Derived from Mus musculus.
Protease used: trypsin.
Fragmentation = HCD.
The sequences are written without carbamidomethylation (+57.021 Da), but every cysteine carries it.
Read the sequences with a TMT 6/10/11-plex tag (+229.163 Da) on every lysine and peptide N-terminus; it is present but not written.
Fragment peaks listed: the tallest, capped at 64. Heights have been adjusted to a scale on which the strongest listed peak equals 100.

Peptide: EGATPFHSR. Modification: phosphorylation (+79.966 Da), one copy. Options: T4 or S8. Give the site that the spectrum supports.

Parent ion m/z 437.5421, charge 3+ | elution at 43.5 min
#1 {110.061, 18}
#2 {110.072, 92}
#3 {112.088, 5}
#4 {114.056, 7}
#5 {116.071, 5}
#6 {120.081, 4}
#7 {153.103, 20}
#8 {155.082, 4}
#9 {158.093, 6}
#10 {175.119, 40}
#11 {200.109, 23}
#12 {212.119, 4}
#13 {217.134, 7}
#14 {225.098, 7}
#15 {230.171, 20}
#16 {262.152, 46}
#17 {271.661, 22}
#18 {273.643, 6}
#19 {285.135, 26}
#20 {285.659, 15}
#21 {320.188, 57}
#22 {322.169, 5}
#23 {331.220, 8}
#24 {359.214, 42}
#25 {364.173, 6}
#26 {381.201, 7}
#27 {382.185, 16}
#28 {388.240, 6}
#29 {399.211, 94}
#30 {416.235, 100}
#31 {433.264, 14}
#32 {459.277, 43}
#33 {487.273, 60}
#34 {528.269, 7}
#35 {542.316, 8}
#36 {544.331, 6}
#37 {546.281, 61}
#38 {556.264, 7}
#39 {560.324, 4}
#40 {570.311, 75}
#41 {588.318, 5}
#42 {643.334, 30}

A fit to y2 at 262.152, y4 at 546.281 and y5 at 643.334 is obtained with T4 and not with S8. The site is T4, that is, EGAT(ph)PFHSR.

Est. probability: 0.99
Assigned peaks:
mz,ion
110.072,imm(H)
112.088,imm(R-NH3)
120.081,imm(F)
158.093,y1-NH3
175.119,y1
200.109,y3++
225.098,internal HS
230.171,intact tag
262.152,y2
273.643,y4++
285.135,internal FH
322.169,y5++
331.220,a1
359.214,b1
381.201,y3-H2O
382.185,y3-NH3
388.240,a2
399.211,y3
416.235,b2
459.277,a3
487.273,b3
528.269,y4-H2O
546.281,y4
570.311,b4-H3PO4
643.334,y5